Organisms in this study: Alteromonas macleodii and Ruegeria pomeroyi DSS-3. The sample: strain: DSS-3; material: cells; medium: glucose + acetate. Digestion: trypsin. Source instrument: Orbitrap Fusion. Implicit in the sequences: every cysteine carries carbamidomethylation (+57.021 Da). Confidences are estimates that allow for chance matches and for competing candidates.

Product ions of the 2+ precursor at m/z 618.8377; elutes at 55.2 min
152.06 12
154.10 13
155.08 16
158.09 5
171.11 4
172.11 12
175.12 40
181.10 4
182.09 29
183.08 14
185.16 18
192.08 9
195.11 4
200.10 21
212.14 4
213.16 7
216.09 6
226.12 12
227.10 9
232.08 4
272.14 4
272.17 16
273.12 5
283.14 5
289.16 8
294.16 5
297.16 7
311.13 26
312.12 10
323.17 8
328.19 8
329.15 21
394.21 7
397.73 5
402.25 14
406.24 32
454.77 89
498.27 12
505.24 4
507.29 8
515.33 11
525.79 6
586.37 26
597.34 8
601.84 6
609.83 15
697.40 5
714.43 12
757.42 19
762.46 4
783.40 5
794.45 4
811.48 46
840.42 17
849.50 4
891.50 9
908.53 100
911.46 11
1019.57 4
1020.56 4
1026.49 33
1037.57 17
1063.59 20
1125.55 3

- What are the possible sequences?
  QAEPPQAIINR (0.99)

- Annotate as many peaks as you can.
  908.53 y8; 454.77 y8++; 811.48 y7; 175.12 y1; 406.24 y7++; 182.09 b2-H2O; 586.37 y5; 311.13 b3-H2O; 329.15 b3; 200.10 b2; 1037.57 y9; 609.83 prec-H2O++; 402.25 y3; 183.08 b2-NH3; 172.11 a2; 226.12 int. PQ; 714.43 y6; 515.33 y4; 312.12 b3-NH3; 227.10 int. EP; 891.50 y8-NH3; 323.17 int. PPQ; 289.16 y2; 507.29 int. PPQAI; 394.21 int. PPQA; 297.16 int. PQA; 397.73 y7-NH3++; 697.40 y6-NH3; 158.09 y1-NH3; 1019.57 y9-H2O; 195.11 int. PP; 505.24 b5-H2O; 272.14 y2-NH3; 794.45 y7-NH3
Further peaks fit a co-eluting peptide: IVDAGGEVPEPR (2+), giving 213.16 b2; 272.17 y2; 328.19 b3; 498.27 y4; 597.34 y5; 783.40 y7; 840.42 y8; 911.46 y9; 1026.49 y10; 1125.55 y11